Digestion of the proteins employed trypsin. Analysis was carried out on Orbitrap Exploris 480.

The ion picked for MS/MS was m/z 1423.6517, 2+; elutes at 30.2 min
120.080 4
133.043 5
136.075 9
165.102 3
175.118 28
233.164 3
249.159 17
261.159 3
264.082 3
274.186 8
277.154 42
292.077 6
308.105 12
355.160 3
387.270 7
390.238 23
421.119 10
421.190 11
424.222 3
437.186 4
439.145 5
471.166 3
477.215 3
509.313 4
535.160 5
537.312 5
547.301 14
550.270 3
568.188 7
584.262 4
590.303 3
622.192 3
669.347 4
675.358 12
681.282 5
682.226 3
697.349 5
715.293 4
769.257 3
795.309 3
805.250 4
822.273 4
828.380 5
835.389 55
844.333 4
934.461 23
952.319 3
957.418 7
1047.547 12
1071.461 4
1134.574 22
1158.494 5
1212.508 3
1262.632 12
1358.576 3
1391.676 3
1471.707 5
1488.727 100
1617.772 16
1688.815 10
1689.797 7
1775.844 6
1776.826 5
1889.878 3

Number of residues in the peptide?
It has 23 residues.

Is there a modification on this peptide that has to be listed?
Yes. Modification list: carbamidomethylation on C5, carbamidomethylation on C18 and carbamidomethylation on C20.

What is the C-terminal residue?
The residue is arginine (R).

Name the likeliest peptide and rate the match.
YLLFC[+57.0215]MENSAEPEQSLVC[+57.0215]QC[+57.0215]LVR 0.99

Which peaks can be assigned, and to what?
175.118 → y1 +R
274.186 → y2 +V
387.270 → y3 +L
547.301 → y4 +C[+57.0215]
675.358 → y5 +Q
835.389 → y6 +C[+57.0215]
934.461 → y7 +V
1047.547 → y8 +L
1134.574 → y9 +S
1262.632 → y10 +Q
1391.676 → y11 +E
1488.727 → y12 +P
1617.772 → y13 +E
1688.815 → y14 +A
1775.844 → y15 +S
1889.878 → y16 +N
277.154 → b2 +YL
390.238 → b3 +L
537.312 → b4 +F
828.380 → b6 +C[+57.0215]M
957.418 → b7 +E
1071.461 → b8 +N
1158.494 → b9 +S
1358.576 → b11 +AE
1471.707 → y12-NH3
1212.508 → b10-NH3
249.159 → a2
509.313 → a4
233.164 → internal-LF-CO
261.159 → internal-LF
264.082 → internal-C[+57.0215]M-CO
292.077 → internal-C[+57.0215]M
308.105 → internal-FC[+57.0215]
355.160 → internal-PEQ
421.119 → internal-C[+57.0215]ME
421.190 → internal-LFC[+57.0215]
439.145 → internal-FC[+57.0215]M
535.160 → internal-C[+57.0215]MEN
568.188 → internal-FC[+57.0215]ME
120.080 → imm. F
133.043 → imm. C(cam)
136.075 → imm. Y

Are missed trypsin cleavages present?
No missed sites.